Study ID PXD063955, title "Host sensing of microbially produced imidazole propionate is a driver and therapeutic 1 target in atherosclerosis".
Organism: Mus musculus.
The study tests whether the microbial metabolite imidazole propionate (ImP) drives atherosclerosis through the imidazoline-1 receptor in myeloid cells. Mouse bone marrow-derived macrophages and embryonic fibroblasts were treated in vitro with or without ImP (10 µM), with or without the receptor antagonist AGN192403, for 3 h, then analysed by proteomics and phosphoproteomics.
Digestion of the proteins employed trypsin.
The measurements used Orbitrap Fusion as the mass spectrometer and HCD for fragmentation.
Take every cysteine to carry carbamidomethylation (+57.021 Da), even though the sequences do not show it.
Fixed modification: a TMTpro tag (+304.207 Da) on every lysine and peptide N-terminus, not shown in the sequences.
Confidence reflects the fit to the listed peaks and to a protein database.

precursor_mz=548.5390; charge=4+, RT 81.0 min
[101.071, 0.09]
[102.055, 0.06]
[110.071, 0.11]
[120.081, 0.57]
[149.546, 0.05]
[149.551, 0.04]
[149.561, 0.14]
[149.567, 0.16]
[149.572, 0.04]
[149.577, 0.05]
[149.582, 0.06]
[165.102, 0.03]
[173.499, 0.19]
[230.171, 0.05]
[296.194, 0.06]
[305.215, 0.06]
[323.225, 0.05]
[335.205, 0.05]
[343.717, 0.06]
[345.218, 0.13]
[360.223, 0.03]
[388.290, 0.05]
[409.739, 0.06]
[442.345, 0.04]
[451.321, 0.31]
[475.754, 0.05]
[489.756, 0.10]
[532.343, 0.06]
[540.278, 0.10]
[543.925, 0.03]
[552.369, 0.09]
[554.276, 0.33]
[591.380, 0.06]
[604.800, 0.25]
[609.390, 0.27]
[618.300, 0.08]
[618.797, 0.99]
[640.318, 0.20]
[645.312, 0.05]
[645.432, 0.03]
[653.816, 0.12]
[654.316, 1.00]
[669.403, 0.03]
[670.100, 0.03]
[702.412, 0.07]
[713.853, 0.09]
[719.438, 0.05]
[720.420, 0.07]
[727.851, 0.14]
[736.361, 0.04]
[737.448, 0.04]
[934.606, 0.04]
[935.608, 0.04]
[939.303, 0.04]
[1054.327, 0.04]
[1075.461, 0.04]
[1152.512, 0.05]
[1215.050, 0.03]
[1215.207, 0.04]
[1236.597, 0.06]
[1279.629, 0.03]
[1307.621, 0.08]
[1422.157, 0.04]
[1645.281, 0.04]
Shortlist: {"RLDECEEAFQGTK": "99%"}
Calculated monoisotopic mass: 2190.1236 Da | Precursor error: +1.5 ppm | Share of listed intensity explained: 63% | Backbone bonds with an ion: 10 of 12 | Organism: Mus musculus | Residues the ladder does not order: R1-D3
Fragment annotation:
| m/z | ion |
|---|---|
| 451.321 | y1 |
| 552.369 | y2 |
| 609.390 | y3 |
| 737.448 | y4 |
| 345.218 | b3 2+ |
| 409.739 | b4 2+ |
| 489.756 | b5 2+ |
| 554.276 | b6 2+ |
| 1236.597 | b7 |
| 618.797 | b7 2+ |
| 1307.621 | b8 |
| 654.316 | b8 2+ |
| 727.851 | b9 2+ |
| 591.380 | y3-H2O |
| 296.194 | y3-H2O 2+ |
| 719.438 | y4-H2O |
| 720.420 | y4-NH3 |
| 360.223 | y4-H2O 2+ |
| 645.312 | b8-H2O 2+ |
| 1279.629 | a8 |
| 101.071 | imm Q |
| 102.055 | imm E |
| 120.081 | imm F |
| 305.215 | cleaved tag |